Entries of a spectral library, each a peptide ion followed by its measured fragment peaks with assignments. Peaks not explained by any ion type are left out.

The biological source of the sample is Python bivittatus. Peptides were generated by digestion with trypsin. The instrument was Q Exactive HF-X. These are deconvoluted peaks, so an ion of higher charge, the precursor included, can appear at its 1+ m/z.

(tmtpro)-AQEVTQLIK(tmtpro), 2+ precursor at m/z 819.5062
305.214 35 whole tag
376.251 8 b1
451.320 100 y1
564.404 7 y2
633.353 5 b3
677.488 4 y3
704.427 8 a4
714.410 4 b4-H2O
732.421 15 b4
961.527 4 b6
1074.614 5 b7
Estimated confidence: 99%